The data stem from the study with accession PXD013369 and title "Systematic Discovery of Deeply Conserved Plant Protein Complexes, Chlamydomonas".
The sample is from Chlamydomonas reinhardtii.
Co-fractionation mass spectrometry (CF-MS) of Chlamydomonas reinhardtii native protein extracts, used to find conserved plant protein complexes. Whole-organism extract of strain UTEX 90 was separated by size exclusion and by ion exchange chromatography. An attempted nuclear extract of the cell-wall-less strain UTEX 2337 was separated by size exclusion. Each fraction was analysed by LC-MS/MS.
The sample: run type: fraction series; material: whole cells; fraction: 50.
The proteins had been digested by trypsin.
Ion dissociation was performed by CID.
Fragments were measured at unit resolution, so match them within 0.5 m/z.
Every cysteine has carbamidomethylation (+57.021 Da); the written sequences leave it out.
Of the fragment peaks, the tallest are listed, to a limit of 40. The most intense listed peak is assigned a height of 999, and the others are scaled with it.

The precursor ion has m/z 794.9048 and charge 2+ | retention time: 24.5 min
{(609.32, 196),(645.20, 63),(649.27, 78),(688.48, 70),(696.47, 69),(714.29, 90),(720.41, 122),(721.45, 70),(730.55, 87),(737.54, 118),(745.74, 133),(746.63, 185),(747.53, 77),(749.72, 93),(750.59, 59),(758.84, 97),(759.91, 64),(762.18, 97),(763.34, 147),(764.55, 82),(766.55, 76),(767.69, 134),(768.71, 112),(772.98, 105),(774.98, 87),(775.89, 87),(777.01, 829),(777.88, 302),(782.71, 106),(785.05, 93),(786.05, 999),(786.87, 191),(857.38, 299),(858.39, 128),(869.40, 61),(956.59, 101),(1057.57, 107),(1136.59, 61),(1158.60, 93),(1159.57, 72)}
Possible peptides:
  EGLMTTVHATTATQK (99%)
Calculated mass: 1587.7927 Da
Intensity explained: 38%
Backbone bonds with an ion: 7 of 14
Residues the ladder does not order: G2-M4, T10-K15
Ions assigned: 649.27 is y(6); 714.29 is b(7)-H2O; 720.41 is y(7); 721.45 is y(7) 13C; 730.55 is y(14)++; 786.05 is prec-H2O++; 857.38 is y(8); 858.39 is y(8) 13C; 869.40 is b(8); 956.59 is y(9); 1057.57 is y(10); 1158.60 is y(11); 1159.57 is y(11) 13C